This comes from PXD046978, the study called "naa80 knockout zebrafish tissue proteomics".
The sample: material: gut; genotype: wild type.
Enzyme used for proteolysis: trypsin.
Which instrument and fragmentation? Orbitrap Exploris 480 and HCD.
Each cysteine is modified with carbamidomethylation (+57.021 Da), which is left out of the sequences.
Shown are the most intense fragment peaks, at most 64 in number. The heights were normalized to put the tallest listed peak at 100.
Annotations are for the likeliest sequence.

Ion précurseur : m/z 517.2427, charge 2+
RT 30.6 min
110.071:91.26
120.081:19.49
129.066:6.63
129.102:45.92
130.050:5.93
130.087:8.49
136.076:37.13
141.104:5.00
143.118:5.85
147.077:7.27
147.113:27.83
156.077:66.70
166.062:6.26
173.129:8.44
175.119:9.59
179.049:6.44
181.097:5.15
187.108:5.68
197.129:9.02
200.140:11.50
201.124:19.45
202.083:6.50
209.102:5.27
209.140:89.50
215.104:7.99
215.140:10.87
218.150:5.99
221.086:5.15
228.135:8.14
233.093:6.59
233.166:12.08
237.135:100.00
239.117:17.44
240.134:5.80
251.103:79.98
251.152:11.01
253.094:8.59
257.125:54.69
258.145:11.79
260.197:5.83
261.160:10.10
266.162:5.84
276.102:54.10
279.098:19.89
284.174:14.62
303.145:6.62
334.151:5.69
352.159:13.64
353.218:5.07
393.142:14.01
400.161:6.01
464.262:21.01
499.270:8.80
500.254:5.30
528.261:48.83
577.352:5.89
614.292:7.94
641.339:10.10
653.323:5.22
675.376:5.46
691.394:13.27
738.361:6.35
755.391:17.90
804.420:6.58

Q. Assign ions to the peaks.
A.
y1 +K	147.11
y2 +H	284.17
y4 +PM(ox)	528.26
y5 +L	641.34
y6 +N	755.39
b2 +DY	279.10
b3 +N	393.14
y1-H2O	129.10
y1-NH3	130.09
y2-H2O	266.16
y4-CH4SO	464.26
y5-CH4SO	577.35
y6-CH4SO	691.39
y6-NH3	738.36
a2	251.10
Imm-H	110.07
Imm-Y	136.08

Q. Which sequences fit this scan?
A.
* DYNLPM(ox)HK 99%